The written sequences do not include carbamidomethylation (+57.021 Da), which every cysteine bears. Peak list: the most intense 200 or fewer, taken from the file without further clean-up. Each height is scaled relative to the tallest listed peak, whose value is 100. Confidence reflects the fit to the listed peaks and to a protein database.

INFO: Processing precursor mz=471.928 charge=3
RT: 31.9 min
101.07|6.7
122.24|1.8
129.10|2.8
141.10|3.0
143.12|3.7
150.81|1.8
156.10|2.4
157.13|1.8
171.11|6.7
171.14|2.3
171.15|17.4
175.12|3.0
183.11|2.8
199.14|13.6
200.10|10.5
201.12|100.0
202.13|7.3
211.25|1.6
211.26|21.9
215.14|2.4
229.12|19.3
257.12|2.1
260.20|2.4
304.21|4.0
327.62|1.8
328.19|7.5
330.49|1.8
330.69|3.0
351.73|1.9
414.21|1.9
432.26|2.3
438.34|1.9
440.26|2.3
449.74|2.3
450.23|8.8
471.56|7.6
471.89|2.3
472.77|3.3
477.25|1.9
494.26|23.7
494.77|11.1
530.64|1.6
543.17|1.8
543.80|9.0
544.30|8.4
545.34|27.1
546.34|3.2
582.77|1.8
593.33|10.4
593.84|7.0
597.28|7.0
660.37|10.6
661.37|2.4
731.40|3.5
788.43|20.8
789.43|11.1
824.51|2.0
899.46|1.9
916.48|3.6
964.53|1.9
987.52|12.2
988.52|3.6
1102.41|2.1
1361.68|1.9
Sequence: DIVVAQGAN[Deamidated]LREK
Certainty: almost certain
Modifications: deamidation on N9 | Chemical formula: C60H104N18O21 | Backbone bonds with an ion: 9 of 12 | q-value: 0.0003 | Species: Synechocystis sp. | Order taken from the database: D1-I2, R11-K13
Marked peaks:
| m/z | ion |
|---|---|
| 201.12 | a2+ |
| 545.34 | y4+ |
| 494.26 | y9++ |
| 788.43 | y7+ |
| 229.12 | b2+ |
| 171.15 | int VV-CO |
| 199.14 | int VV |
| 987.52 | y9+ |
| 789.43 | y7+ isotope |
| 494.77 | y9++ isotope |
| 660.37 | y5+ |
| 200.10 | int AQ |
| 593.33 | y11++ |
| 543.80 | y10++ |
| 450.23 | y8-NH3++ |
| 544.30 | y10++ isotope |
| 328.19 | b3+ |
| 202.13 | a2+ isotope |
| 593.84 | y11++ isotope |
| 171.11 | int VA |
| 101.07 | immonium Q |
| 143.12 | int VA-CO |
| 916.48 | y8+ |
| 988.52 | y9+ isotope |
| 731.40 | y6+ |
| 546.34 | y4+ isotope |
| 330.69 | y5++ |
| 129.10 | y1-H2O+ |
| 661.37 | y5+ isotope |
| 432.26 | y3+ |
| 449.74 | y8-H2O++ |
| 257.12 | int AQG |
| 899.46 | y8-NH3+ |

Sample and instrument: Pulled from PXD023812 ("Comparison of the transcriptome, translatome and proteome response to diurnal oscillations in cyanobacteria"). Sample from Synechocystis sp. PCC 6803 substr. GT-I. Protein digestion was performed with trypsin. MS2 spectra: HCD, acquired on Q Exactive HF.